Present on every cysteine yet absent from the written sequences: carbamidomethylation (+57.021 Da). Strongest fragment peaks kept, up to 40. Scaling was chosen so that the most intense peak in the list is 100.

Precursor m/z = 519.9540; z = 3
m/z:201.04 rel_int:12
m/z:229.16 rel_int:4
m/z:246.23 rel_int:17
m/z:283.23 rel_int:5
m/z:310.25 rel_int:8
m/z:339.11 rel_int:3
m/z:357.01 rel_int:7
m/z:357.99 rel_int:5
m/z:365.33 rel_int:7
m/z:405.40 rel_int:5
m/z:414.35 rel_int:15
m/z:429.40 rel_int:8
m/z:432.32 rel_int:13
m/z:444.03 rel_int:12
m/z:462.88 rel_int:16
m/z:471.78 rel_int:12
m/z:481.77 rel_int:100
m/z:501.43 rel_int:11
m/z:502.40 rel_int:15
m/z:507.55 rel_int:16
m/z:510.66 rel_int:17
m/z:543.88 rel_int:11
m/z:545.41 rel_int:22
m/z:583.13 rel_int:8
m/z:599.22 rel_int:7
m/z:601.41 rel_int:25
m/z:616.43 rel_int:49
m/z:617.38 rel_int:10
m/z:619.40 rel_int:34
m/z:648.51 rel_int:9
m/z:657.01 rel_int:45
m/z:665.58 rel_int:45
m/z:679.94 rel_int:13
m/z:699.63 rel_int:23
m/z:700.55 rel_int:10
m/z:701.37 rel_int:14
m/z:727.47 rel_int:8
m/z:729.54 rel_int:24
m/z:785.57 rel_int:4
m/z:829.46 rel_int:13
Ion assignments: 246.23 -> y2; 432.32 -> y4; 545.41 -> y5; 616.43 -> y6; 729.54 -> y7; 365.33 -> y7++; 429.40 -> y8++; 543.88 -> y10++; 601.41 -> y11++; 665.58 -> y12++; 444.03 -> y12+++; 481.77 -> y13+++; 229.16 -> b2; 701.37 -> b6; 829.46 -> b7; 471.78 -> b8++; 507.55 -> b9++; 657.01 -> b12++; 414.35 -> y4-H2O; 462.88 -> b8-H2O++; 617.38 -> y6 iso1
Leading candidate: DLKDNDKLALGEVK - toss-up / DLKDNDKIALGEVK - toss-up
Leucine and isoleucine cannot be told apart here.

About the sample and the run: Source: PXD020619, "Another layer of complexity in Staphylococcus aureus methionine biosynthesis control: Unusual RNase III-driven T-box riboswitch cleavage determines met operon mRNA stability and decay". Taxon: Staphylococcus aureus subsp. aureus str. Newman. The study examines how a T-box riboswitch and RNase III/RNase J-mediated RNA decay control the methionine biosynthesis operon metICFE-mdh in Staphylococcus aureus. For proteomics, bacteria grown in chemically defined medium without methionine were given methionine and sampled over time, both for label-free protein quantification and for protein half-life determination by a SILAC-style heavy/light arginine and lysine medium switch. Conditions of this sample: strain: Newman; material: cells; medium: chemically defined medium without methionine; treatment: methionine addition after methionine deprivation; dose: 10 mM methionine. Digestion was done with trypsin. Fragment masses are of low resolution, good to about 0.5 m/z.